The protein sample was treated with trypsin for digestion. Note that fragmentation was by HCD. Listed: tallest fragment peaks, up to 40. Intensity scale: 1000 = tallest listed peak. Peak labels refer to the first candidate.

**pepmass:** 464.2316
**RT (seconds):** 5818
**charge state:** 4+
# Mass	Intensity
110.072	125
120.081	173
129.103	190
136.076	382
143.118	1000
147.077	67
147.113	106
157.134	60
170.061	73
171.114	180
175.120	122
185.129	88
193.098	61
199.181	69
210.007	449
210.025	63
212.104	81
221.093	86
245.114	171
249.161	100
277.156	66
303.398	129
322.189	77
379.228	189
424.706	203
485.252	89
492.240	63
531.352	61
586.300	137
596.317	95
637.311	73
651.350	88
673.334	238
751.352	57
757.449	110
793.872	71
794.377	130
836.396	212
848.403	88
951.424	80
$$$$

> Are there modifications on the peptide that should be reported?
Nope.

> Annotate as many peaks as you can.
m/z 175.120: y1 +R
m/z 322.189: y2 +F
m/z 485.252: y3 +Y
m/z 586.300: y4 +T
m/z 673.334: y5 +S
m/z 836.396: y6 +Y
m/z 951.424: y7 +D
m/z 793.872: y12(2+)
m/z 171.114: b2 +GL
m/z 143.118: a2
m/z 212.104: int(PN)
m/z 596.317: int(PNIRD)
m/z 110.072: Imm-H
m/z 120.081: Imm-F
m/z 136.076: Imm-Y
m/z 794.377: y12(2+) isotope

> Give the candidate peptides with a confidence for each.
GLPNIRDHDYSTYFR
Confidence: very high

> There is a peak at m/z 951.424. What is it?
It is y7 at m/z 951.424: the last 7 residues (DYSTYFR), charge 1+.

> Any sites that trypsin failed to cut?
n = 1; after R6.

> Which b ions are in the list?
b2.